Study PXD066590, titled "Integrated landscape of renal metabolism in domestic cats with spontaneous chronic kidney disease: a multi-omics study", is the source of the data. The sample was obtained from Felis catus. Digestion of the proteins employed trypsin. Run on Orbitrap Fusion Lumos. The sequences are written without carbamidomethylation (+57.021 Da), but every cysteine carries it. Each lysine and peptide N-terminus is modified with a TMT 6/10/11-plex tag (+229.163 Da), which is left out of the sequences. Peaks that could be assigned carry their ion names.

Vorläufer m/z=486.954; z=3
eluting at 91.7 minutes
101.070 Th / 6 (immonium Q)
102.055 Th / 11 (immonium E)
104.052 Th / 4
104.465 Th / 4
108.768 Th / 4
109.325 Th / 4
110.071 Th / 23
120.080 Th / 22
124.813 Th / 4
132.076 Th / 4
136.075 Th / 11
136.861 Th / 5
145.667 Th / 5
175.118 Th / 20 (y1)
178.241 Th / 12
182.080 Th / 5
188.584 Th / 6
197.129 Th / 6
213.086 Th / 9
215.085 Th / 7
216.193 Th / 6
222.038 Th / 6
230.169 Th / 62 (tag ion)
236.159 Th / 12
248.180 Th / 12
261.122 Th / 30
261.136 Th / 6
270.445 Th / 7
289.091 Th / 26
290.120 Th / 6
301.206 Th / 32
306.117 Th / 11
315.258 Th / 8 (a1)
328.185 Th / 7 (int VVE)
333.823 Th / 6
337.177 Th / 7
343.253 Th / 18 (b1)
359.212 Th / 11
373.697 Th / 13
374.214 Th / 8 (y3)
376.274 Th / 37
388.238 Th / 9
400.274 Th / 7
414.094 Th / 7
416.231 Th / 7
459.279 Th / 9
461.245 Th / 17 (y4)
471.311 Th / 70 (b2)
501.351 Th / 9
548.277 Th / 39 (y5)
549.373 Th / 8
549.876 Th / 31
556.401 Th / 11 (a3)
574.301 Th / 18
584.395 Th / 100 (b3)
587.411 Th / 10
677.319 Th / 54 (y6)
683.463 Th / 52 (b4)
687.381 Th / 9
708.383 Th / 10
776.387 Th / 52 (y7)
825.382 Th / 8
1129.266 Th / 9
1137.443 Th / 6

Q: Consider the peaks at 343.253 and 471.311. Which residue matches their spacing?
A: Observed difference: 128.058. Matching residue: glutamine (Q). Residue mass: 128.059.

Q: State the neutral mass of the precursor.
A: Take the m/z, subtract 1.00728, multiply what remains by 3, and you get 1457.840 Da.

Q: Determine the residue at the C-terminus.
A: R, arginine.

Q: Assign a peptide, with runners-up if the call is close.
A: LQLVVESSAQR (99%)

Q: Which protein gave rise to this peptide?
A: Coiled-coil domain-containing protein 22 (CCDC22, A0ABI7W8B4), residues 403 to 413.

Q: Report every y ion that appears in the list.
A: y1, y3, y4, y5, y6 and y7.